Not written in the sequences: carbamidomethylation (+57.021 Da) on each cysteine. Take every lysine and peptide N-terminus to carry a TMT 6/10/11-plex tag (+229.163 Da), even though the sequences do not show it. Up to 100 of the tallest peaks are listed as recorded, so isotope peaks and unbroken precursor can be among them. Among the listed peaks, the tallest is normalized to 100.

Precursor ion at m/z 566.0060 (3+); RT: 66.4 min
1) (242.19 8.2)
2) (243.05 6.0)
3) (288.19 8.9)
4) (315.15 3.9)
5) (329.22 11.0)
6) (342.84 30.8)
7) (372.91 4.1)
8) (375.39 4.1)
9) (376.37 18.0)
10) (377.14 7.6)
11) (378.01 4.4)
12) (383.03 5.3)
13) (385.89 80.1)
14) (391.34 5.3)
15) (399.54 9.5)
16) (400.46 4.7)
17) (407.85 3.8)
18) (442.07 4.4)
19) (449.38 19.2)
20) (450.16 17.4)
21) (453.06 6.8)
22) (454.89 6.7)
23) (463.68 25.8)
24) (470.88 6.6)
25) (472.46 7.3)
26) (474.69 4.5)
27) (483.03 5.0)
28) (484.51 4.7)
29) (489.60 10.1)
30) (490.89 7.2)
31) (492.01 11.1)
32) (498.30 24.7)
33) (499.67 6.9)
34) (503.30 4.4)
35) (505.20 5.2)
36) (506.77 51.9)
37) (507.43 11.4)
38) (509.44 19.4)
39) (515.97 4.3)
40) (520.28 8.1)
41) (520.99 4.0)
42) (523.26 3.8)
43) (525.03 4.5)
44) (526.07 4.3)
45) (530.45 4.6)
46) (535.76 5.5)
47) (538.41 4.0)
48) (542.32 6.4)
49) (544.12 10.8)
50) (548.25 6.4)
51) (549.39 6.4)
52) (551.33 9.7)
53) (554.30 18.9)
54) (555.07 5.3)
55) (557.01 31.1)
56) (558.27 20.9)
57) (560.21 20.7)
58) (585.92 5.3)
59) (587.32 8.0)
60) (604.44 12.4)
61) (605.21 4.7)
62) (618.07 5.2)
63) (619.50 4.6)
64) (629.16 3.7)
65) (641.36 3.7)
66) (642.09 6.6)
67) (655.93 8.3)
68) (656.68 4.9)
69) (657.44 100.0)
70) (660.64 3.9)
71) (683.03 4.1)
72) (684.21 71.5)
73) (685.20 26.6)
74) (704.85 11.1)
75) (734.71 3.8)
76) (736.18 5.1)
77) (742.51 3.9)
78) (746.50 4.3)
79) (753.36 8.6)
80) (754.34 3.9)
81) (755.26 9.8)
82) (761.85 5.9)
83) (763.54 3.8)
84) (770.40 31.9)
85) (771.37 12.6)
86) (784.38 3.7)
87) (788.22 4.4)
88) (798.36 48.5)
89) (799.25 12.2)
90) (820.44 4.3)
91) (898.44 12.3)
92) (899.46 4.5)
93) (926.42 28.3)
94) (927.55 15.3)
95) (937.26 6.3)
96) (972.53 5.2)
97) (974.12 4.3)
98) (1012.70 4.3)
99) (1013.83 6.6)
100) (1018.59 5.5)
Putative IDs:
#1 ITNVLQNPDLALR	high, 99%
Modified residues: only the fixed ones | Elemental formula: C72[13C]4H131N20[15N]O22 | Calculated mass: 1694.9882 Da | Mass error: +4.7 ppm | Explained intensity: 55% | Bonds covered: 7 of 12 | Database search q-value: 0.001 | Source protein: Clathrin heavy chain 1 (CLTC, Q00610) | Position in protein: 338-350 | Organism: Homo sapiens | Neutral mass: 1694.996 Da | Peptide ends: one end was not made by the enzyme
Interpreted peaks: y2 (288.19); a1 (315.15); y6²⁺ (342.84); b5²⁺ (385.89); y7²⁺ (399.54); y8²⁺ (463.68); b7²⁺ (506.77); y9²⁺ (520.28); b3 (558.27); prec-H2O³⁺ (560.21); y5 (587.32); b4 (657.44); y6 (684.21); y6 isotope (685.20); b11²⁺ (704.85); b5-NH3 (753.36); b5-NH3 isotope (754.34); b5 (770.40); b5 isotope (771.37); y7 (798.36); y7 isotope (799.25); b6 (898.44); b6 isotope (899.46); y8 (926.42); y8 isotope (927.55)

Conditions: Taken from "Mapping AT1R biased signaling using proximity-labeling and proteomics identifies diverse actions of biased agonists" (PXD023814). The sample was sourced from Homo sapiens. Sample details: material: cells (streptavidin-enriched proximity-labeled proteins); genotype: doxycycline-inducible AT1R-APEX overexpression; extract: biotin-streptavidin enrichment; method: TMT multiplexed labeling, Orbitrap. Protease: trypsin. Fragmentation was done with CID. Fragment masses are of low resolution, good to about 0.5 m/z.